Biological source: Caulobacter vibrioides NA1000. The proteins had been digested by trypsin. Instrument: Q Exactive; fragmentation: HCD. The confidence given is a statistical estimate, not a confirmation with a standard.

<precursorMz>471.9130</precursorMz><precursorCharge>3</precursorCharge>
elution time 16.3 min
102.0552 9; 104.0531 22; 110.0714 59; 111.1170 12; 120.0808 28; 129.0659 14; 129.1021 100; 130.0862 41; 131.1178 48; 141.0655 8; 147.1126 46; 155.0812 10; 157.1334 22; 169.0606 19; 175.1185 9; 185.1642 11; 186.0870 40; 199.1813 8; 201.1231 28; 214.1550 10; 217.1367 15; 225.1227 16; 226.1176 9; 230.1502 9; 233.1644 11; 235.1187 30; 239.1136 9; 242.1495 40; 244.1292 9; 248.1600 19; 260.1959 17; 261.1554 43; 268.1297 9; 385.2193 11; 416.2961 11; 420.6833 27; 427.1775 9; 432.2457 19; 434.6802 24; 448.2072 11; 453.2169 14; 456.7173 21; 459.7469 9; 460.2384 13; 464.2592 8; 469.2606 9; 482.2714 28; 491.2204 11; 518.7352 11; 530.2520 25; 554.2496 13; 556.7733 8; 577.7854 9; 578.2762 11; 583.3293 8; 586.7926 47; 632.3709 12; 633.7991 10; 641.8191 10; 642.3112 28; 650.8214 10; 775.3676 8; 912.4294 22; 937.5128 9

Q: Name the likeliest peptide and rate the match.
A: LQLFHDRQDNK
Confidence: 0.99
Not ruled out: -

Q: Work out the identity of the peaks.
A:
147.11,y1+
261.16,y2+
775.37,y6+
912.43,y7+
456.72,y7++
530.25,y8++
586.79,y9++
650.82,y10++
242.15,b2+
129.10,y1-H2O+
130.09,y1-NH3+
244.13,y2-NH3+
448.21,y7-NH3++
577.79,y9-H2O++
578.28,y9-NH3++
641.82,y10-H2O++
642.31,y10-NH3++
225.12,b2-NH3+
214.16,a2+
110.07,imm. H
120.08,imm. F